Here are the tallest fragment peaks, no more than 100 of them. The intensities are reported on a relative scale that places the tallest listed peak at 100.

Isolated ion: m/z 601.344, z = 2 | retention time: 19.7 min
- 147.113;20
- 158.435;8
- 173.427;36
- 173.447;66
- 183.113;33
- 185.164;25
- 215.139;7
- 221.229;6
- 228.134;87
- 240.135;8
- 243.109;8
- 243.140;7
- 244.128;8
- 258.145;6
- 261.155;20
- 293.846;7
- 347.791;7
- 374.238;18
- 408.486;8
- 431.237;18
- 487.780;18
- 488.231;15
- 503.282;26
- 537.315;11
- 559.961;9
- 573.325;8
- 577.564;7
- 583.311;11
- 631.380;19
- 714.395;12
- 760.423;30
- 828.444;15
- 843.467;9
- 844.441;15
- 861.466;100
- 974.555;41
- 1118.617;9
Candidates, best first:
  GAVITEKEINK (high)
PTMs: none
Elemental formula: C52H92N14O18
Bonds covered: 9 of 10
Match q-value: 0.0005
Residues the ladder does not order: G1-A2
Assigned peaks:
147.113,y1 +K
261.155,y2 +N
374.238,y3 +I
503.282,y4 +E
631.380,y5 +K
760.423,y6 +E
861.466,y7 +T
431.237,y7++
974.555,y8 +I
487.780,y8++
537.315,y9++ +V
228.134,b3 +GAV
828.444,b8
244.128,y2-NH3
843.467,y7-H2O
844.441,y7-NH3
215.139,internal-IT
240.135,internal-EK-H2O
258.145,internal-EK

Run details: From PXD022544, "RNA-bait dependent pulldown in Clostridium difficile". Material from Clostridioides difficile 630 was analysed. Experimental condition: strain: 630; material: cell lysate; extract: RNA-bait pull-down eluate (streptavidin beads). Protease: trypsin. The instrument in this experiment was Orbitrap Fusion; ions were fragmented by HCD.